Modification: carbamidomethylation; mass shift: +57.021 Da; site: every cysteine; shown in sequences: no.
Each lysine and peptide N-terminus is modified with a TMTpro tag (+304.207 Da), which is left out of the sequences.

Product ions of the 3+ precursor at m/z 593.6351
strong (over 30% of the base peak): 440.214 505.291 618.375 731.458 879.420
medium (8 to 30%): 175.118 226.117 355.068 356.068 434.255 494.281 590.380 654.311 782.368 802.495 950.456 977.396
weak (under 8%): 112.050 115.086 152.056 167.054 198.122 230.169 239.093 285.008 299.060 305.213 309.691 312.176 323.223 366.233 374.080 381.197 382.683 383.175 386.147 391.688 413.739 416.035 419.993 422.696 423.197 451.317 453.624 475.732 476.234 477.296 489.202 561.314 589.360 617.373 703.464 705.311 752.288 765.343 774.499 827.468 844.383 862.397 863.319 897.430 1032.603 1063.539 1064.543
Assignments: 175.118 is y1, 198.122 is int(PQ-CO), 226.117 is int(PQ), 305.213 is whole tag, 312.176 is y2, 381.197 is y3-H3PO4, 386.147 is int(PQC), 391.688 is y6-H3PO4 2+, 434.255 is b1, 440.214 is y7-H3PO4 2+, 475.732 is y8-H3PO4 2+, 477.296 is a2, 489.202 is y7 2+, 494.281 is y4-H3PO4, 505.291 is b2, 590.380 is a3, 618.375 is b3, 654.311 is y5-H3PO4, 703.464 is a4, 731.458 is b4, 752.288 is y5, 774.499 is a5, 782.368 is y6-H3PO4, 802.495 is b5, 863.319 is y6-NH3, 879.420 is y7-H3PO4, 950.456 is y8-H3PO4, 977.396 is y7, 1063.539 is y9-H3PO4, 1064.543 is y9-H3PO4 iso1
Possible sequences:
1) EAILAPQCLS[Phospho]HR (0.99)
Theoretical neutral mass: 1777.8871 Da | Precursor error: -2.0 ppm | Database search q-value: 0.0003

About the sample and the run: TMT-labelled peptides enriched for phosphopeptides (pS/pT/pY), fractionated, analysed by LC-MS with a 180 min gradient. Conditions of this sample: fraction: 1. Digestion was done with trypsin. Fragmentation was done with HCD.